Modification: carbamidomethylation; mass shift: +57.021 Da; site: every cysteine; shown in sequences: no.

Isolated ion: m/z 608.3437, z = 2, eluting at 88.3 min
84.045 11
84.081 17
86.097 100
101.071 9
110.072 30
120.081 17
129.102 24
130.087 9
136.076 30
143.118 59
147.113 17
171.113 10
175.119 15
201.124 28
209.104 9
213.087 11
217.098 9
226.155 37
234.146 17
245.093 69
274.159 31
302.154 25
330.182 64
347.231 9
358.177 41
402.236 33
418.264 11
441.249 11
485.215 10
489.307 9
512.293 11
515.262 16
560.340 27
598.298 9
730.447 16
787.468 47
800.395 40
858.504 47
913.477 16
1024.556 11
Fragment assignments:
| m/z | ion |
|---|---|
| 147.11 | y1+ |
| 234.15 | y2+ |
| 347.23 | y3+ |
| 418.26 | y4+ |
| 489.31 | y5+ |
| 560.34 | y6+ |
| 730.45 | y8+ |
| 787.47 | y9+ |
| 858.50 | y10+ |
| 245.09 | b2+ |
| 358.18 | b3+ |
| 129.10 | y1-H2O+ |
| 130.09 | y1-NH3+ |
| 217.10 | a2+ |
| 330.18 | a3+ |
| 143.12 | internal-GI-CO |
| 171.11 | internal-GI |
| 201.12 | internal-IS |
| 84.08 | Imm-K-NH3 |
| 86.10 | Imm-L/I |
| 120.08 | Imm-F |
What it could be:
1. D(-h2o)FLAGGIAAAISK (0.90)
Modified residues: dehydration on D1
Calculated monoisotopic mass: 1214.6659 Da
Precursor mass error: +5.7 ppm
Protein: ADP/ATP translocase 3 (SLC25A6, P12236)
Residues: 11-23
Residues the ladder does not order: D1-F2, G6-I7

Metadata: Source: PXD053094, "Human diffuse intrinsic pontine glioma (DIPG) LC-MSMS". Organism(s): Homo sapiens. The sample: material: anti-Flag immunoprecipitate from whole-cell lysate; extract: Flag affinity pull-down, SDS-PAGE gel bands. Proteolysis: trypsin. Acquired on Q Exactive HF with HCD.